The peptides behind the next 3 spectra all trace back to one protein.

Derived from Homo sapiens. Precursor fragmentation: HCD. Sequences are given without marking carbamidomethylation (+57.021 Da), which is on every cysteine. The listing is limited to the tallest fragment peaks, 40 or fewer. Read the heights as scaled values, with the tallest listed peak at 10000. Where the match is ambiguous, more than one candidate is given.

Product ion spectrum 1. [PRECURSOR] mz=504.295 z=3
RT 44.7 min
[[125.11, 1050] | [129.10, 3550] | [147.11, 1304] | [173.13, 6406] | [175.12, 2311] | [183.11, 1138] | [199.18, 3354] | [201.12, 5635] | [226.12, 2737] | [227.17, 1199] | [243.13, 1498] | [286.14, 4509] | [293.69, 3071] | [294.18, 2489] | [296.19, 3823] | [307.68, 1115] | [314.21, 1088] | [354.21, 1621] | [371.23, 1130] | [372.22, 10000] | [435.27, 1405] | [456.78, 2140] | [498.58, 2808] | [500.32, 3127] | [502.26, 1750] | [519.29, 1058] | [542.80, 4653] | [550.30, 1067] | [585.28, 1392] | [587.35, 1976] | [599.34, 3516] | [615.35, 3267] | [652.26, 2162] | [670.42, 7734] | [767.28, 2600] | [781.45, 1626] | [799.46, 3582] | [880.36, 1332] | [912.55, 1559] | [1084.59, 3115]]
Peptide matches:
1. LSLLGDLEGLKPQK	99%
Peak assignments: 147.11 is y1, 372.22 is y3, 500.32 is y4, 670.42 is y6, 799.46 is y7, 912.55 is y8, 456.78 is y8 2+, 1084.59 is y10, 542.80 is y10 2+, 201.12 is b2, 314.21 is b3, 599.34 is b6, 129.10 is y1-H2O, 354.21 is y3-H2O, 781.45 is y7-H2O, 183.11 is b2-H2O, 296.19 is b3-H2O, 173.13 is a2, 199.18 is LL-CO internal, 226.12 is PQ internal, 227.17 is LL internal, 243.13 is LE internal, 286.14 is LGD internal, 371.23 is SLLG internal

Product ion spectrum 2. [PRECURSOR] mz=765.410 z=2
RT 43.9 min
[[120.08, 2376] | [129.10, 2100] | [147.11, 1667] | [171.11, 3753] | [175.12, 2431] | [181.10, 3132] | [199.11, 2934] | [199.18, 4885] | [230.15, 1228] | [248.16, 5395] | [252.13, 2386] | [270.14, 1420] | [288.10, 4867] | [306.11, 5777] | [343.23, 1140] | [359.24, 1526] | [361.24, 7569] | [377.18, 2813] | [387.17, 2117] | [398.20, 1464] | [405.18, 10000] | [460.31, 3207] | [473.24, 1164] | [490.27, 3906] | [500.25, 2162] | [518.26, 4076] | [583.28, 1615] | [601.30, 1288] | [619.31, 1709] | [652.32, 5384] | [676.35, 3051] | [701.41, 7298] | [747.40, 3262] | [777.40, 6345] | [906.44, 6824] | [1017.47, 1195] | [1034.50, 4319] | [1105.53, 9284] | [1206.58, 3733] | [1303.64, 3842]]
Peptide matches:
1. IIPTAQETWMALR	99%
Peak assignments: 175.12 is y1, 359.24 is y3, 490.27 is y4, 676.35 is y5, 777.40 is y6, 906.44 is y7, 1034.50 is y8, 1105.53 is y9, 1206.58 is y10, 1303.64 is y11, 652.32 is y11 2+, 1017.47 is y8-NH3, 199.18 is a2, 252.13 is PTA-H2O internal, 270.14 is PTA internal, 398.20 is PTAQ internal

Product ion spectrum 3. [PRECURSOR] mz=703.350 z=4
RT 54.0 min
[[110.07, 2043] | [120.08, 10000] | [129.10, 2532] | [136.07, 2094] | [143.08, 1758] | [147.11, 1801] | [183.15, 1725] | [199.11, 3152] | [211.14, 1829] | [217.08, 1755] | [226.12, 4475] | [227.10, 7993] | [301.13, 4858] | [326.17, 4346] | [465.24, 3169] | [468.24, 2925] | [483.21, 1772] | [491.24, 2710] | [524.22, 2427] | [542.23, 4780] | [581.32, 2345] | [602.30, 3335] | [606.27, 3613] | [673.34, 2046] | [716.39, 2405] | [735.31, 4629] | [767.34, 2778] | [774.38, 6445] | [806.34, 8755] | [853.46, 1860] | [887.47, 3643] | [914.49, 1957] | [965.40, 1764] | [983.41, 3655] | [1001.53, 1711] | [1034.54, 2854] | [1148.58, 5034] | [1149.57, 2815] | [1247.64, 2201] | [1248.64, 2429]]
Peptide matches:
1. YHGPSPQSEPEVAAIVNFITAHGNFK	99%
Peak assignments: 147.11 is y1, 465.24 is y4, 602.30 is y5, 673.34 is y6, 774.38 is y7, 887.47 is y8, 1034.54 is y9, 1148.58 is y10, 1247.64 is y11, 716.39 is y13 2+, 914.49 is y17 2+, 301.13 is b2, 542.23 is b5, 767.34 is b7, 983.41 is b9, 129.10 is y1-H2O, 524.22 is b5-H2O, 965.40 is b9-H2O, 483.21 is b9-H2O 2+, 143.08 is AA internal, 199.11 is EP-CO internal, 217.08 is SE internal, 226.12 is PQ internal, 227.10 is EP internal, 326.17 is PEV internal, 468.24 is PEVAA internal, 581.32 is PEVAAI internal, 110.07 is imm(H), 120.08 is imm(F), 136.07 is imm(Y), 1248.64 is y11 isotope

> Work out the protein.
Carboxypeptidase A5 (CPA5, Q8WXQ8).

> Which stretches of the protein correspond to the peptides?
LSLLGDLEGLKPQK (53-66), YHGPSPQSEPEVAAIVNFITAHGNFK (292-317), IIPTAQETWMALR (413-425).

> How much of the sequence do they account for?
They cover 12% of the protein, 53 of its 436 residues.